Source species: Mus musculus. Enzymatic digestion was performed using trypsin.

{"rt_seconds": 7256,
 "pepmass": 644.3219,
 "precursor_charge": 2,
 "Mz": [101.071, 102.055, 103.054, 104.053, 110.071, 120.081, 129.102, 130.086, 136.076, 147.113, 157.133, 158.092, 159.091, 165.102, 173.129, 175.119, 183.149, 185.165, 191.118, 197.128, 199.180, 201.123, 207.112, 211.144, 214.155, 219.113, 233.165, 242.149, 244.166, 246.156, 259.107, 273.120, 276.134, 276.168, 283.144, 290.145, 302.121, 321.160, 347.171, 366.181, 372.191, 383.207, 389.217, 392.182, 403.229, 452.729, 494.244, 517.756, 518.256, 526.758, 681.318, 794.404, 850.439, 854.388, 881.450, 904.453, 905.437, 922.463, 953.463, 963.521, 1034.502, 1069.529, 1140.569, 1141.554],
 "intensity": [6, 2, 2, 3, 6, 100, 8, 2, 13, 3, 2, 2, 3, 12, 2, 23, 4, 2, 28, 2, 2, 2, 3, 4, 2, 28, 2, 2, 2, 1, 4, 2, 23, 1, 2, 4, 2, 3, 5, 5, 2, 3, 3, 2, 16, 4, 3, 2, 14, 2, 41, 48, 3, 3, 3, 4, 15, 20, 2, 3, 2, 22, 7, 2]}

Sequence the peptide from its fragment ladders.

Precursor: m/z 644.3219; charge: 2+; neutral mass: 1286.629 Da.

The y ions, taken from the C-terminus, build up from water plus a proton (19.018):
y1 175.119: +156.101 = R
y2 290.145: +115.026 = D
y3 403.229: +113.084 = L/I
y4 518.256: +115.027 = D
y5 681.318: +163.062 = Y
y6 794.404: +113.086 = L/I
y7 922.463: +128.059 = Q
y8 1069.529: +147.066 = F
y9 1140.569: +71.040 = A
From the last y ion to the intact peptide (MH+): 147.07 = F

b ions read from the N-terminal end; the starting point is a proton (1.007):
b2 219.113: +218.106 = perhaps A + F (order unknown)
b3 366.181: +147.068 = F
b4 494.244: +128.063 = Q

The spectrum matches FAFQLYDLDR, whose calculated mass is 1286.630 Da. The mass differences alone cannot distinguish L from I.

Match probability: 99%
Ion assignments: 101.071: imm Q | 120.081: imm F | 136.076: imm Y | 158.092: y1-NH3 | 175.119: y1 | 191.118: a2 | 214.155: int. QL-CO | 219.113: b2 | 242.149: int. QL | 273.120: y2-NH3 | 276.134: int. FQ | 290.145: y2 | 347.171: int. AFQ | 366.181: b3 | 389.217: int. FQL | 392.182: int. LYD | 403.229: y3 | 452.729: y7-H2O++ | 494.244: b4 | 518.256: y4 | 526.758: y8-NH3++ | 681.318: y5 | 794.404: y6 | 904.453: y7-H2O | 905.437: y7-NH3 | 922.463: y7 | 1069.529: y8 | 1140.569: y9